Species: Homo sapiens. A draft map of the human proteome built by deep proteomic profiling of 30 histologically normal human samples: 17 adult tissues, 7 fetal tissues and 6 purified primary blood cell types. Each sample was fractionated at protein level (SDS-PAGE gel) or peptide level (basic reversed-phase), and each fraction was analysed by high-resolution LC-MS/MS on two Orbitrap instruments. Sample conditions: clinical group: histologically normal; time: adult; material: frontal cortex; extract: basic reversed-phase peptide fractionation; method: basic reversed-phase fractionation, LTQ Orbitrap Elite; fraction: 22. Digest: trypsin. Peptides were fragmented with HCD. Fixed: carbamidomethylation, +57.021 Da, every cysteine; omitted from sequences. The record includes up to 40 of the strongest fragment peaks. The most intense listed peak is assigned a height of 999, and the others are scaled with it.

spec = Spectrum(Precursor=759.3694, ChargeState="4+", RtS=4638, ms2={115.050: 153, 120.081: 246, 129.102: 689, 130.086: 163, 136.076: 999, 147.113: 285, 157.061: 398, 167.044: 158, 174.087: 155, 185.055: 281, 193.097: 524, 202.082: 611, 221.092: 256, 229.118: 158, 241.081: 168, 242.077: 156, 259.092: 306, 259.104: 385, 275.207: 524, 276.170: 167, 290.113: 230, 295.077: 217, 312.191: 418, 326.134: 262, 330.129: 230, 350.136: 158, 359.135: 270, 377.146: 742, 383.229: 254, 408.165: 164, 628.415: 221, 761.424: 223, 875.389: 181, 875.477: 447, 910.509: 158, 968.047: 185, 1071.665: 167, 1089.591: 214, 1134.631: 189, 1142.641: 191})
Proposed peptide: SNGYEEAYSVFKKEAELDVNEELDKK 60%
Matched peaks: 120.081 [Imm-F], 129.102 [y1-H2O], 130.086 [y1-NH3], 136.076 [Imm-Y], 147.113 [y1], 174.087 [a2], 185.055 [b2-NH3], 202.082 [b2], 242.077 [b3-NH3], 259.104 [b3], 275.207 [y2], 330.129 [int. EEA], 350.136 [int. GYE]